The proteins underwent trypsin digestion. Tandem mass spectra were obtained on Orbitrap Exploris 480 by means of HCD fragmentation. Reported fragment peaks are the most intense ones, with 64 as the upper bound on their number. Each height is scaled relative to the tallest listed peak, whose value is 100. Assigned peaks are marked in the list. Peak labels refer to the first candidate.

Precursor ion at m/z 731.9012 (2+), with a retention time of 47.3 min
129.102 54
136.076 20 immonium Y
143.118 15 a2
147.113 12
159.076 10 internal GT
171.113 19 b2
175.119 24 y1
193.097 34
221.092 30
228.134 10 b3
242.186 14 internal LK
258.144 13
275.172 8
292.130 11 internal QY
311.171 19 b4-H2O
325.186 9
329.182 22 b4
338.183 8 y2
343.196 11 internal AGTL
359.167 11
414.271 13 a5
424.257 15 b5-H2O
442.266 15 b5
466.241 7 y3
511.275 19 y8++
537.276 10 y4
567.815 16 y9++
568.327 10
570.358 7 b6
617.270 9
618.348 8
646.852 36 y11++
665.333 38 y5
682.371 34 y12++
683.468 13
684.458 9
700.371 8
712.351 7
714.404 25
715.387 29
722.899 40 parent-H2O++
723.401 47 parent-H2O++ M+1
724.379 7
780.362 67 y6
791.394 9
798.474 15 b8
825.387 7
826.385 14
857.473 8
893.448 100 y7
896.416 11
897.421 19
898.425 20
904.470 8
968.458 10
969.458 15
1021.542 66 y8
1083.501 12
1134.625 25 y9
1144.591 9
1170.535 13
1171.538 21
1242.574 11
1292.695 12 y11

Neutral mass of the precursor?
By the relation M = (m/z − 1.00728) × 2, M is 1461.788 Da.

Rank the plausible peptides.
#1 VAGTLKIDQAQYR (0.99)

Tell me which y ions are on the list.
y1, y2, y3, y4, y5, y6, y7, y8, y9, y11 and y12.